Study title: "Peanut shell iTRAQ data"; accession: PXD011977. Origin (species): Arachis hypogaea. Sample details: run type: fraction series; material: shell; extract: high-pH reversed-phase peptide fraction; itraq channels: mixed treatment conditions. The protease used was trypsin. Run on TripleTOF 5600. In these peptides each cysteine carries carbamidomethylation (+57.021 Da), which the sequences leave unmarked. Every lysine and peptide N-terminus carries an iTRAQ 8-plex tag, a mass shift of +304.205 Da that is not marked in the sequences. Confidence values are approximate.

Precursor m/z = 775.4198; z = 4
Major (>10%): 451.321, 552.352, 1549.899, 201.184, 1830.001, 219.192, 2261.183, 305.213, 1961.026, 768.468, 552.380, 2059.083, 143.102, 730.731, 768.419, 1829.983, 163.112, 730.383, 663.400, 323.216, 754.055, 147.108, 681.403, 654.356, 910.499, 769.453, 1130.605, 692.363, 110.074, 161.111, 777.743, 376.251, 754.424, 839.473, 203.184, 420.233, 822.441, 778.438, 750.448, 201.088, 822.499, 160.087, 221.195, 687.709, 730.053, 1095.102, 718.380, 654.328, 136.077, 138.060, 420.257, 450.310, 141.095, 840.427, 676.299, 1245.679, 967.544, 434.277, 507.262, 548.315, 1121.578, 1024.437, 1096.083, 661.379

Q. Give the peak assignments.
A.
- y(1) +K, 451.32
- y(2) +T, 552.35
- y(3) +E, 681.40
- y(5) +AS, 839.47
- y(6) +A, 910.50
- b(1) +D, 420.23
- b(8), 1830.00
- b(9) +M, 1961.03
- b(9)+++, 654.36
- b(11)++ +VE, 1095.10
- b(11)+++, 730.38
- b(12)++ +A, 1130.61
- b(12)+++, 754.06
- b(13)+++ +A, 777.74
- y(3)-H2O, 663.40
- y(5)-NH3, 822.44
- y(8)-NH3, 1121.58
- whole tag, 305.21

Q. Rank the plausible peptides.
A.
  DKKDEN[+0.9840]GEMVEAASETK - 90%

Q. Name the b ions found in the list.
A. b1, b8, b9, b11, b12 and b13.

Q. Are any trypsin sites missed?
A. Uncut after K2 and K3; total 2.

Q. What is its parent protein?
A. Nucleolar protein 56 (Ahy_B05g075329, A0A444Z111), residues 588 to 604 (shared; other genes: 1).

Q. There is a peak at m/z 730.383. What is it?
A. For m/z 730.383, the assignment is b(11)+++: the first 11 residues (DKKDENGEMVE), charge 3+.